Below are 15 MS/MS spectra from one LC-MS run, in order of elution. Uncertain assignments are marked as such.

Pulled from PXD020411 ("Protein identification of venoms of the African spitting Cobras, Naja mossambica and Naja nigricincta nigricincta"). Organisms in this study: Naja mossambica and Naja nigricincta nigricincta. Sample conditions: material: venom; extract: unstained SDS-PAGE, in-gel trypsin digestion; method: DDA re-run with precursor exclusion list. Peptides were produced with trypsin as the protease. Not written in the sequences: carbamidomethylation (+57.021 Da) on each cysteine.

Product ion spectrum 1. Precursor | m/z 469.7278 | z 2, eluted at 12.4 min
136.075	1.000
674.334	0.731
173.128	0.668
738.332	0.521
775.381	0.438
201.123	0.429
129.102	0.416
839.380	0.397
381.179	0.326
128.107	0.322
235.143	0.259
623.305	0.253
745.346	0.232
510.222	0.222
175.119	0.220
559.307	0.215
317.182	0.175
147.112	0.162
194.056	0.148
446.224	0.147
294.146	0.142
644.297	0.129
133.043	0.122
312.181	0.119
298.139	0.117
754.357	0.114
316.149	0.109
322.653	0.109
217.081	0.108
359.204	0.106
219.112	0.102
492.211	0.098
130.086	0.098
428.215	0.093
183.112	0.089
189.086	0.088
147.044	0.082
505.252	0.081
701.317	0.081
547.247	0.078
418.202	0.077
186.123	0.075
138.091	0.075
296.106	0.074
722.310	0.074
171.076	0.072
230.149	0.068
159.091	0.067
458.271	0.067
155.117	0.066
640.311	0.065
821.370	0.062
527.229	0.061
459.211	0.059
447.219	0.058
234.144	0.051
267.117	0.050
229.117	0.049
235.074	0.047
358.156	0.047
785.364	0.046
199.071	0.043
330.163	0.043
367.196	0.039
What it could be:
1. VTDIESM(+15.99)K (prob. 0.99)
Marked peaks:
y(1)-H2O+	129.102
y(1)-NH3+	130.086
y(1)+	147.112
a(2)+	173.128
b(2)-H2O+	183.112
b(2)+	201.123
y(2)-CH4SO+	230.149
y(2)+	294.146
b(3)-H2O+	298.139
b(3)+	316.149
y(3)-CH4SO+	317.182
internal TDI	330.163
y(3)+	381.179
y(4)-CH4SO+	446.224
y(4)-H2O+	492.211
y(4)+	510.222
y(5)-CH4SO+	559.307
y(5)+	623.305
y(6)-CH4SO+	674.334
y(6)+	738.332
y(7)-CH4SO+	775.381
y(7)-H2O+	821.370
y(7)+	839.380

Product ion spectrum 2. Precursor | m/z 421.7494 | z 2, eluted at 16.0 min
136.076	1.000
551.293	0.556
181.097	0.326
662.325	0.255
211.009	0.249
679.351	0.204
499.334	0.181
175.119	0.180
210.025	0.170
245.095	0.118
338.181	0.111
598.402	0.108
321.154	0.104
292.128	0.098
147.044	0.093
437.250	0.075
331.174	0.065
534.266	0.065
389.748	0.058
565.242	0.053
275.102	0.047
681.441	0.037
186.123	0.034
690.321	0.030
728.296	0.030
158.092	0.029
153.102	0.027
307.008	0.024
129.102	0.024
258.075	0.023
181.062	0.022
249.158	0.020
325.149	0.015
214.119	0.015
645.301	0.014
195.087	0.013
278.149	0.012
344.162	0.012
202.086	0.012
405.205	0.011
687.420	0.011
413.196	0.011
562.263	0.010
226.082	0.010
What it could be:
1. PM(+15.99)VPVKR (prob. 0.30)
Marked peaks:
y(1)-NH3+	158.092
y(1)+	175.119
b(2)-CH4SO+	181.097
b(2)+	245.095
b(3)+	344.162
parent-CH4SO++	389.748
y(4)+	499.334
y(5)+	598.402
y(6)-CH4SO+	681.441

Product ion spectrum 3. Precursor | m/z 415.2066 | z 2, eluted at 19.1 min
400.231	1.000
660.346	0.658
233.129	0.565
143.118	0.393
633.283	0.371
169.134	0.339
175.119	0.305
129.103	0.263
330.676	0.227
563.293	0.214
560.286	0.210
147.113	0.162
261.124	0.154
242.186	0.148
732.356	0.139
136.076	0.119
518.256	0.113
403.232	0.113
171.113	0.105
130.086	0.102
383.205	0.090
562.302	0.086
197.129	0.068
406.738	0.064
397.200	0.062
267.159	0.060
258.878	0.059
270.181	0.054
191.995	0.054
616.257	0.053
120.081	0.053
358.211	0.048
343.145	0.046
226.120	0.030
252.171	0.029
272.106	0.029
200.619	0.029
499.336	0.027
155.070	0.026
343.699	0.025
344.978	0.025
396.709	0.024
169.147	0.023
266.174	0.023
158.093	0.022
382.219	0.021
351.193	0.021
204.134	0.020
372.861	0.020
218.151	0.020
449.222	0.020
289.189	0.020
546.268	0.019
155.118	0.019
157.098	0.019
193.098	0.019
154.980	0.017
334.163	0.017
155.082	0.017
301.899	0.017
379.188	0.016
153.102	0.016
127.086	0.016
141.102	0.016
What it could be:
1. PVDDLDR (prob. 0.98)
Marked peaks:
y(1)-NH3+	158.093
a(2)+	169.134
y(1)+	175.119
b(2)+	197.129
y(3)+	403.232
y(4)+	518.256
y(5)-NH3+	616.257
y(5)+	633.283
y(6)+	732.356

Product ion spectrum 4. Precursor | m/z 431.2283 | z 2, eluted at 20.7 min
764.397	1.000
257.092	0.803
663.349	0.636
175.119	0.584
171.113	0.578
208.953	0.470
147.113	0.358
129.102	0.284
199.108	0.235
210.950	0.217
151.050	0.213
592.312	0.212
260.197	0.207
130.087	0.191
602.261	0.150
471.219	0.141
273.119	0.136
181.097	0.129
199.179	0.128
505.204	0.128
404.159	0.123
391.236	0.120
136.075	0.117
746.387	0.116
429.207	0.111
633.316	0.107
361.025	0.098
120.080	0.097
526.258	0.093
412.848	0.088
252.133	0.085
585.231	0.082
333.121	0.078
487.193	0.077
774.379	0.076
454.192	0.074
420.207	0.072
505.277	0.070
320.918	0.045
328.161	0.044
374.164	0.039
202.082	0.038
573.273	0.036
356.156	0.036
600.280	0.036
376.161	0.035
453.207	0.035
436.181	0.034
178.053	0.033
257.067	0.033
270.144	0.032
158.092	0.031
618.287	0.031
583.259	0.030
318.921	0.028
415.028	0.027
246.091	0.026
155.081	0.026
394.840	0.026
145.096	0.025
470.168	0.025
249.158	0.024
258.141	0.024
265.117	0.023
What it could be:
1. PTASNMLK (prob. 0.99)
Marked peaks:
y(1)-H2O+	129.102
y(1)-NH3+	130.087
y(1)+	147.113
a(2)+	171.113
b(2)-H2O+	181.097
b(2)+	199.108
internal SN	202.082
internal NM	246.091
b(3)-H2O+	252.133
y(2)+	260.197
b(3)+	270.144
internal ASN	273.119
internal SNM	333.121
internal TASN	374.164
y(3)+	391.236
internal ASNM	404.159
b(5)-H2O+	453.207
b(5)-NH3+	454.192
b(5)+	471.219
y(4)+	505.277
b(6)-NH3+	585.231
y(5)+	592.312
b(6)+	602.261
y(6)+	663.349
y(7)-H2O+	746.387
y(7)+	764.397

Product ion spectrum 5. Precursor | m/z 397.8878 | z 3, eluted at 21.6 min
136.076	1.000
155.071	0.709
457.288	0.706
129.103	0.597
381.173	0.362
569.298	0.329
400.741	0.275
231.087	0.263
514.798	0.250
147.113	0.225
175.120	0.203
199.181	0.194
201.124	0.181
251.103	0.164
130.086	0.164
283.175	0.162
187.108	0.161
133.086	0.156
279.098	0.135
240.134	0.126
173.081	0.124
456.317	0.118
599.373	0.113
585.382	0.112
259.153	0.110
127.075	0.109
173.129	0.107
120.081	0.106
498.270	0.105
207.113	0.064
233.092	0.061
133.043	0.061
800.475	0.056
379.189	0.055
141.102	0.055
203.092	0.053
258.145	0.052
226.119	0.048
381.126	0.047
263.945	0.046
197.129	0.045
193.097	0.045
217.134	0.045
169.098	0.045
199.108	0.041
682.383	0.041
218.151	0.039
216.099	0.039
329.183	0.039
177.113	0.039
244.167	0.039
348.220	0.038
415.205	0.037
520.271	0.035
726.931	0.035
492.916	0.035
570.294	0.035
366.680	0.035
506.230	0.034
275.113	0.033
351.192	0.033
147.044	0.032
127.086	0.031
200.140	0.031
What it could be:
1. YDLSQKPGKR (prob. 0.99)
Marked peaks:
Y immonium	136.076
y(1)+	175.120
a(2)+	251.103
b(2)+	279.098
internal KPG	283.175
internal LSQ	329.183
y(7)++	400.741
y(4)+	457.288
y(9)++	514.798
y(5)+	585.382
y(7)+	800.475

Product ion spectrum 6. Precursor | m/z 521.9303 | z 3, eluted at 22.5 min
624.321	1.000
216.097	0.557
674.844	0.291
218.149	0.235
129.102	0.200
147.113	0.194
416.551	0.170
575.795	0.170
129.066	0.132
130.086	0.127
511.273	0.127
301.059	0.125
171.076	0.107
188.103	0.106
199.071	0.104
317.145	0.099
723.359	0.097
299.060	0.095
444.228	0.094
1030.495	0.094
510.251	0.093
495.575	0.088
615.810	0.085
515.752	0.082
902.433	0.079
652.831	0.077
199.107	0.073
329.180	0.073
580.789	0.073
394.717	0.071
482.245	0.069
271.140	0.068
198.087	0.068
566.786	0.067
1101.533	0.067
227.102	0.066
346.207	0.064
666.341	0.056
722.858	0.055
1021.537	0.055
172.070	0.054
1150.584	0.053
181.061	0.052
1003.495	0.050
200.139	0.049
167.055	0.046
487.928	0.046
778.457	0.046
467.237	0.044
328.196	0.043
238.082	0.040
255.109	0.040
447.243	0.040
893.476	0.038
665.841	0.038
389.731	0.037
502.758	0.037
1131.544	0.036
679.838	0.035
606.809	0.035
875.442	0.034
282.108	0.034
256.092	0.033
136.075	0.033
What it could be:
1. TNTPEQDRYLQAK (prob. 0.99)
Marked peaks:
y(1)-H2O+	129.102
y(1)-NH3+	130.086
Y immonium	136.075
y(1)+	147.113
a(2)+	188.103
b(2)-H2O+	198.087
b(2)-NH3+	199.071
internal TP	199.107
y(2)-H2O+	200.139
b(2)+	216.097
y(2)+	218.149
internal PE	227.102
b(3)+	317.145
y(3)-H2O+	328.196
y(3)-NH3+	329.180
y(3)+	346.207
y(6)++	389.731
y(10)+++	416.551
y(7)++	447.243
y(8)-NH3++	502.758
y(8)++	511.273
y(9)-H2O++	566.786
y(9)++	575.795
y(10)-NH3++	615.810
y(10)++	624.321
y(11)-H2O++	665.841
y(11)-H2O++ 13C	666.341
y(11)++	674.844
y(12)-H2O++	722.858
y(12)-NH3++	723.359
y(6)+	778.457
y(7)+	893.476
y(8)+	1021.537
y(9)+	1150.584

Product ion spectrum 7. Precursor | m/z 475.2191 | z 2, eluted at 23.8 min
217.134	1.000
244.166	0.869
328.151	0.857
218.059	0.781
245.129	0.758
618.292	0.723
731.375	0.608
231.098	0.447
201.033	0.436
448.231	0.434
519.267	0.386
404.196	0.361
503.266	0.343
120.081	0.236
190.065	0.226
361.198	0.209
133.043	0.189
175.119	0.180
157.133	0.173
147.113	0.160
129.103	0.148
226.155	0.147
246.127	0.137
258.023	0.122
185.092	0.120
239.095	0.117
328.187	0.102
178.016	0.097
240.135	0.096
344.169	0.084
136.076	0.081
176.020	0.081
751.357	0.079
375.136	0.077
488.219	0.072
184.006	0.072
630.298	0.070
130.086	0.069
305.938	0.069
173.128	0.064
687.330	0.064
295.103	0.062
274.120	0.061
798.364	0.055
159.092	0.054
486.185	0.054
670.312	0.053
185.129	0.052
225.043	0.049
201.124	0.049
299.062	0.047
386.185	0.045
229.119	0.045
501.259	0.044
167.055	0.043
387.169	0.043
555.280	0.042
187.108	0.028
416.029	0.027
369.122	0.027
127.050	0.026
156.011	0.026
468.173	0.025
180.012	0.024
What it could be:
1. GCIDVCPK at M+1 (prob. 0.99)
Marked peaks:
y(1)-H2O+	129.103
y(1)-NH3+	130.086
C(cam) immonium	133.043
y(1)+	147.113
a(2)+	190.065
b(2)+	218.059
y(2)-H2O+	226.155
y(2)+	244.166
internal IDV	328.187
internal DVC	375.136
y(3)-H2O+	386.185
y(3)-NH3+	387.169
y(3)+	404.196
internal CIDV	488.219
y(4)+	503.266
y(5)+	618.292
y(6)+	731.375

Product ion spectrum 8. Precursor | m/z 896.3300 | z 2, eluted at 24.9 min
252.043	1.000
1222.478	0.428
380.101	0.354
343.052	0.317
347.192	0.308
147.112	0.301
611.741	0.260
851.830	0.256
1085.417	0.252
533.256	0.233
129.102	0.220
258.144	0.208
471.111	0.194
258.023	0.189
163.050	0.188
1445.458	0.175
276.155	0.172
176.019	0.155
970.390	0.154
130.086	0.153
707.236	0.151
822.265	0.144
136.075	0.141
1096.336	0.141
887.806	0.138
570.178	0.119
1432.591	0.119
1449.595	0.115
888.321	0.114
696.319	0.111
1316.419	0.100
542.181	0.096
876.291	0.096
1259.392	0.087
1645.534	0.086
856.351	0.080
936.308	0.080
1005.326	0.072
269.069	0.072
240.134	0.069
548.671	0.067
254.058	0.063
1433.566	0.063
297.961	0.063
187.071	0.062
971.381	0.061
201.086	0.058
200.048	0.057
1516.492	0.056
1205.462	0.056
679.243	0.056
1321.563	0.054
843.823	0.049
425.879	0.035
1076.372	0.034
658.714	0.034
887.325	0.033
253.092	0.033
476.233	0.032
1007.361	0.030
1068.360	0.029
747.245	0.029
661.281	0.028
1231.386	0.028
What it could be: not identified

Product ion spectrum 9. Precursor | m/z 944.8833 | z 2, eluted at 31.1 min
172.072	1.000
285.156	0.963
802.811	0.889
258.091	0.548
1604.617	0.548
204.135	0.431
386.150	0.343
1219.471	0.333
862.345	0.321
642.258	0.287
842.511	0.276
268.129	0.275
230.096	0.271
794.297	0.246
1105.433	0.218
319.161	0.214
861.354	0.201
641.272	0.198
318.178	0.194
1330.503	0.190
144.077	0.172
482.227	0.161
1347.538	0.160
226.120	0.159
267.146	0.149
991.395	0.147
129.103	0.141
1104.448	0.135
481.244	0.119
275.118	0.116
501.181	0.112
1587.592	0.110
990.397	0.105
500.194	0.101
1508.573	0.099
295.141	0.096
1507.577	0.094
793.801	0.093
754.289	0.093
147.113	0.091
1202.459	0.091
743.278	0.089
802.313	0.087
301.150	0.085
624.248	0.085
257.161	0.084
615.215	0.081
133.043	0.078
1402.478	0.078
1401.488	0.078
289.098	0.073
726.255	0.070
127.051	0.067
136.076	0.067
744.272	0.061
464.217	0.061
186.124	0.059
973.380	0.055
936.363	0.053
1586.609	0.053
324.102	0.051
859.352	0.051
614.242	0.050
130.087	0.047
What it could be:
1. NGLPCQNN(+0.98)QGYCYN(+0.98)GK (prob. 0.50)
2. NGLPCQN(+0.98)NQGYCYN(+0.98)GK (prob. 0.35)
3. NGLPCQNNQ(+0.98)GYCYN(+0.98)GK (prob. 0.15)
Localization is not certain.
Marked peaks under the best match:
y(1)-H2O+	129.103
y(1)-NH3+	130.087
C(cam) immonium	133.043
Y immonium	136.076
a(2)+	144.077
y(1)+	147.113
b(2)+	172.072
y(2)-H2O+	186.124
y(2)+	204.135
internal PC-CO	230.096
a(3)+	257.161
internal PC	258.091
b(3)-H2O+	267.146
b(3)-NH3+	268.129
b(3)+	285.156
internal CQ	289.098
y(3)-H2O+	301.150
y(3)+	319.161
internal YC	324.102
internal PCQ	386.150
y(4)-H2O+	464.217
y(4)+	482.227
internal PCQN	500.194
y(5)+	642.258
internal PCQNN(+0.98)Q	743.278
y(12)++	754.289
y(13)-NH3++	794.297
y(13)++	802.811
y(14)++	859.352
y(7)+	862.345
parent-NH3++	936.363
y(8)-NH3+	973.380
y(8)+	990.397
y(9)+	1105.433
y(10)-NH3+	1202.459
y(10)+	1219.471
y(11)-NH3+	1330.503
y(11)+	1347.538
y(12)+	1507.577
y(12)+ 13C	1508.573
y(13)-NH3+	1587.592
y(13)+	1604.617

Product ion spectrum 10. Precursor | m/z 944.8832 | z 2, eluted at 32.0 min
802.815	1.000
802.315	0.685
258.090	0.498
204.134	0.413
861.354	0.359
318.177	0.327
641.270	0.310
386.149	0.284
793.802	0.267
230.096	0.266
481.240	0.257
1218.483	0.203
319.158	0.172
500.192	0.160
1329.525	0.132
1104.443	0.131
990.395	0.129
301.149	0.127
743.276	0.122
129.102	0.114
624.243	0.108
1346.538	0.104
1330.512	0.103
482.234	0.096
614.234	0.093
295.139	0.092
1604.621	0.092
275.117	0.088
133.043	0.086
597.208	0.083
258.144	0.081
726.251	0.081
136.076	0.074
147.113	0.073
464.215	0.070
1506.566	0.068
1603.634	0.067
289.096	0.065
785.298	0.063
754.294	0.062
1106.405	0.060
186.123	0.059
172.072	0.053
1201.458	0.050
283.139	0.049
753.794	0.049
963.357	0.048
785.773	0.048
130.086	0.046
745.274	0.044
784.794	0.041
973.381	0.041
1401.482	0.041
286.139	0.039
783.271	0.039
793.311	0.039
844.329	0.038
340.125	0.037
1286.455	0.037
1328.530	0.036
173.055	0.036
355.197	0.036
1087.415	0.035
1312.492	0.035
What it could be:
1. N(+0.98)GLPCQNNQ(+0.98)GYCYNGK (prob. 0.95)
Marked peaks:
y(1)-H2O+	129.102
y(1)-NH3+	130.086
C(cam) immonium	133.043
Y immonium	136.076
y(1)+	147.113
internal NG	172.072
b(2)+	173.055
y(2)-H2O+	186.123
y(2)+	204.134
internal PC-CO	230.096
internal PC	258.090
a(3)+	258.144
b(3)+	286.139
internal CQ	289.096
y(3)-NH3+	301.149
y(3)+	318.177
internal PCQ	386.149
y(4)-NH3+	464.215
y(4)+	481.240
internal PCQN	500.192
internal PCQNN	614.234
y(5)-NH3+	624.243
y(5)+	641.270
internal PCQNNQ(+0.98)	743.276
y(12)-NH3++	745.274
y(12)++	753.794
y(12)++ 13C	754.294
y(13)-NH3++	793.802
y(13)++	802.315
y(13)++ 13C	802.815
y(7)-NH3+	844.329
y(7)+	861.354
y(8)+	990.395
y(9)-NH3+	1087.415
y(9)+	1104.443
y(10)-NH3+	1201.458
y(10)+	1218.483
y(11)-NH3+	1329.525
y(11)+	1346.538
y(12)+	1506.566
y(13)+	1603.634

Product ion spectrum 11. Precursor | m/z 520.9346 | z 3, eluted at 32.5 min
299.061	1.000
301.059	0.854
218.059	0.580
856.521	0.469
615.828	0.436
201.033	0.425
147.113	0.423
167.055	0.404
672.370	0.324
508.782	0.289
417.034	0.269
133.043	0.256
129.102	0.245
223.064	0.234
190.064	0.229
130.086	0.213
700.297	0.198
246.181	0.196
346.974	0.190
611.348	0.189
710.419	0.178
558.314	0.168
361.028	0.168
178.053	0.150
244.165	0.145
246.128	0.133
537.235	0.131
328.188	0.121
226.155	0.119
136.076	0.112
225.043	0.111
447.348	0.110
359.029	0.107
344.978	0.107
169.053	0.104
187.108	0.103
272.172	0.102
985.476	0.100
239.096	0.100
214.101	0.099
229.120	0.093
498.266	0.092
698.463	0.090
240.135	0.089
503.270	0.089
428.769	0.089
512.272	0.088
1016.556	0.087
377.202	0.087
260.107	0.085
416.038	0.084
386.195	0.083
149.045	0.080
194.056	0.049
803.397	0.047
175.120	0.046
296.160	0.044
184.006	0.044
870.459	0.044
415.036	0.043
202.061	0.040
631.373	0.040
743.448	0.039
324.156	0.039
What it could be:
1. GCIN(+0.98)VCPKNSALVK (prob. 0.90)
Marked peaks:
y(1)-H2O+	129.102
y(1)-NH3+	130.086
C(cam) immonium	133.043
y(1)+	147.113
a(2)+	190.064
b(2)+	218.059
y(2)+	246.181
internal IN(+0.98)V	328.188
y(8)++	428.769
internal PKNSA	498.266
y(9)++	508.782
y(10)++	558.314
internal PKNSAL	611.348
y(11)++	615.828
y(6)+	631.373
y(12)++	672.370
y(8)+	856.521
y(9)+	1016.556

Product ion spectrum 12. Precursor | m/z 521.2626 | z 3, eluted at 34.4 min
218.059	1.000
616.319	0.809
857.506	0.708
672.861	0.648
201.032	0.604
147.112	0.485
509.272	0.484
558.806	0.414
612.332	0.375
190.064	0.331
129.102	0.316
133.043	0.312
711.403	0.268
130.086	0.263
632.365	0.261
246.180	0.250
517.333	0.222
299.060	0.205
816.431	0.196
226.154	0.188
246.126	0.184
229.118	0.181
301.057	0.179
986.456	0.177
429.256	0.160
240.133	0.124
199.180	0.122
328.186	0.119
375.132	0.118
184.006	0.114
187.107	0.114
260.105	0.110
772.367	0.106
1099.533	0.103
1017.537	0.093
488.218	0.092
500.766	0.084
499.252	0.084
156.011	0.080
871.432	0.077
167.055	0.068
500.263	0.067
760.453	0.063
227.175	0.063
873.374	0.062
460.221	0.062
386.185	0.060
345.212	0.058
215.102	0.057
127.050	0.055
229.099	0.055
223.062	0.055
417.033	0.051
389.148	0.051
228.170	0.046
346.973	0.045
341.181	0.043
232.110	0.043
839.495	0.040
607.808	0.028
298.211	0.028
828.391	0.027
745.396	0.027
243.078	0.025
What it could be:
1. GCIN(+0.98)VCPKN(+0.98)SALVK (prob. 0.99)
Marked peaks:
y(1)-H2O+	129.102
y(1)-NH3+	130.086
C(cam) immonium	133.043
y(1)+	147.112
internal N(+0.98)V-CO	187.107
a(2)+	190.064
internal N(+0.98)V	215.102
b(2)+	218.059
internal PK	226.154
y(2)-H2O+	228.170
internal IN(+0.98)	229.118
internal VC-CO	232.110
y(2)+	246.180
internal VC	260.105
internal IN(+0.98)V	328.186
internal PKN(+0.98)	341.181
internal N(+0.98)VC	375.132
internal CPK	386.185
internal CIN(+0.98)	389.148
y(8)++	429.256
internal CIN(+0.98)V	488.218
internal PKN(+0.98)SA	499.252
y(9)-H2O++	500.263
y(9)-H2O++ 13C	500.766
y(9)++	509.272
y(5)+	517.333
y(10)++	558.806
y(11)-NH3++	607.808
internal PKN(+0.98)SAL	612.332
y(11)++	616.319
y(6)+	632.365
y(12)++	672.861
y(7)+	760.453
y(8)-H2O+	839.495
y(8)+	857.506
y(9)+	1017.537

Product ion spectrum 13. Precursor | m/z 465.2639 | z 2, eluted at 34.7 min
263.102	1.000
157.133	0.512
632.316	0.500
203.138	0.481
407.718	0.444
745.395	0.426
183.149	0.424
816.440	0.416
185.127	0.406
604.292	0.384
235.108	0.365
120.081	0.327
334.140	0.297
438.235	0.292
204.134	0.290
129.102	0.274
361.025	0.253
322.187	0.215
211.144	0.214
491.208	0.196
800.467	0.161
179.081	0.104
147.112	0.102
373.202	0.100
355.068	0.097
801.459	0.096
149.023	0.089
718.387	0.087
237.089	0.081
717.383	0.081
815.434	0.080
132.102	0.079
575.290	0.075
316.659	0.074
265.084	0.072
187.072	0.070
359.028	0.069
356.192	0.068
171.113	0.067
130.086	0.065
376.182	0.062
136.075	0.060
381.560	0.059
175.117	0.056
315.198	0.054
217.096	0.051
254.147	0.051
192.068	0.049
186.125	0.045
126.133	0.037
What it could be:
1. IPIIDGDGK at M+2 (prob. 0.99)
Marked peaks:
y(1)-H2O+	129.102
y(1)-NH3+	130.086
y(1)+	147.112
a(2)+	183.149
y(2)-H2O+	186.125
y(2)+	204.134
b(2)+	211.144
y(4)+	376.182
y(8)++	407.718
y(5)+	491.208
y(6)+	604.292
y(7)+	717.383
y(7)+ 13C	718.387

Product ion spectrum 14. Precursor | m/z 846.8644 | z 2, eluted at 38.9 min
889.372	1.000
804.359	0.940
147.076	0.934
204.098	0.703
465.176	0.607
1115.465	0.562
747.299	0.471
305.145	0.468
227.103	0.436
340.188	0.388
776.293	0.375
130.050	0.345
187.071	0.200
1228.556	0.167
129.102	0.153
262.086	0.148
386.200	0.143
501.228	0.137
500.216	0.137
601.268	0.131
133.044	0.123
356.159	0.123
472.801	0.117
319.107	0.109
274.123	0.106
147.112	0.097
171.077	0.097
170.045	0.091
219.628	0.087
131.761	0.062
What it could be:
1. AAKDDCDLPELCTGQ (prob. 0.99)
Marked peaks:
y(1)-NH3+	130.050
C(cam) immonium	133.044
y(1)+	147.076
y(2)-NH3+	187.071
y(2)+	204.098
internal PE	227.103
internal CT	262.086
internal LC	274.123
y(3)+	305.145
internal CTG	319.107
internal LPE	340.188
b(4)+	386.200
y(4)+	465.176
internal PELC	500.216
b(5)+	501.228
internal PELCT	601.268
b(7)+	776.293
y(7)+	804.359
b(8)+	889.372
b(10)+	1115.465
b(11)+	1228.556

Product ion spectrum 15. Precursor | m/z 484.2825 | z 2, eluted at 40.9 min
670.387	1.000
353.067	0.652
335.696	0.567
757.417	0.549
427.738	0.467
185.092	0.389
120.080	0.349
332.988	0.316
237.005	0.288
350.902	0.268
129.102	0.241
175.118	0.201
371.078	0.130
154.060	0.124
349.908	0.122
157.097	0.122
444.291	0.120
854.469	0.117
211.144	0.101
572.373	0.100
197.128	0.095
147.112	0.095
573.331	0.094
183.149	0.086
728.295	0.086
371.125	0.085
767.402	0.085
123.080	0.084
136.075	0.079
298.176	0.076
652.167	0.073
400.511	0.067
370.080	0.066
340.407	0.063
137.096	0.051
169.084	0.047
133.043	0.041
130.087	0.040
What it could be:
1. LPSPGQQLK (prob. 0.99)
Marked peaks:
y(1)-H2O+	129.102
y(1)-NH3+	130.087
y(1)+	147.112
internal PS-CO	157.097
a(2)+	183.149
internal PS	185.092
b(2)+	211.144
b(3)+	298.176
y(6)++	335.696
y(8)++	427.738
y(5)+	573.331
y(6)+	670.387
y(7)+	757.417
y(8)+	854.469